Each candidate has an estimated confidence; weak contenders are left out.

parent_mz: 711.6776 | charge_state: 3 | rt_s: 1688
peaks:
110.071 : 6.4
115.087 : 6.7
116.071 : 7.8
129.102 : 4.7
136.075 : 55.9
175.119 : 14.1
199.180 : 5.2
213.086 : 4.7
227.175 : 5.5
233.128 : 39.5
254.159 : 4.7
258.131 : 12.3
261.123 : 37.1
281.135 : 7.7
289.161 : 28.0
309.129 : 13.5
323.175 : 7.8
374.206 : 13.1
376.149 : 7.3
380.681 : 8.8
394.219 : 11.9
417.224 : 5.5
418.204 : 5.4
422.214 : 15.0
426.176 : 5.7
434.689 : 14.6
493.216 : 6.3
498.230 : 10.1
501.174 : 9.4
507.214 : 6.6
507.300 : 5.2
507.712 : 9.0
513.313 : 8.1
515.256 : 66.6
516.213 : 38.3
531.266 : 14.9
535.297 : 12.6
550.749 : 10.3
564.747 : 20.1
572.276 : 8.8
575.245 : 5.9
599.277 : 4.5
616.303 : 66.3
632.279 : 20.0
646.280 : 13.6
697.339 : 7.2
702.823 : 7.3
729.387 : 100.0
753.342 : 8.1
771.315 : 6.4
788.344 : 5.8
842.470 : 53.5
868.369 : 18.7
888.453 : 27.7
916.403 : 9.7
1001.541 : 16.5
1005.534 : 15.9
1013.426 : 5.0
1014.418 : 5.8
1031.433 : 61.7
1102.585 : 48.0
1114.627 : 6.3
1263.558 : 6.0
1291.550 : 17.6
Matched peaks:
ion	m/z
y1 +R	175.119
y2 +N	289.161
y3 +E	418.204
y4 +P	515.256
y4++	258.131
y5 +T	616.303
y6 +L	729.387
y7 +I	842.470
y8 +Y	1005.534
y9 +P	1102.585
b2 +YP	261.123
b3 +R	417.224
b4 +N	531.266
b6 +PC[Carbamidomethyl]	788.344
b7 +Q	916.403
b8 +D	1031.433
b9++ +P	564.747
b10 +Y	1291.550
b10++	646.280
b11++ +I	702.823
y4-NH3	498.230
y5-NH3	599.277
b6-NH3	771.315
b8-H2O	1013.426
b8-H2O++	507.214
b8-NH3++	507.712
a2	233.128
a10	1263.558
int. IL-CO	199.180
int. DP	213.086
int. IL	227.175
int. PR	254.159
int. PYI	374.206
int. DPY	376.149
int. PC[Carbamidomethyl]QD	501.174
int. PRNPC[Carbamidomethyl]Q	753.342
immonium Y	136.075
Candidate peptides:
1. YPRNPC[Carbamidomethyl]QDPYILTPENR (high)
Formula: C93H141N27O29S
Precursor error: +0.0 ppm
Matched intensity: 72%
Cleavages seen: 14 of 16
Stretches of unproven order: Y1-P2, P5-C6

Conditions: Taxon: Homo sapiens. Experimental condition: material: urine; clinical group: healthy; extract: protein fraction (ultrafiltration retentate, digested); fraction: fraction 6; method: LC-MS/MS, Q Exactive. Precursors were fragmented using HCD.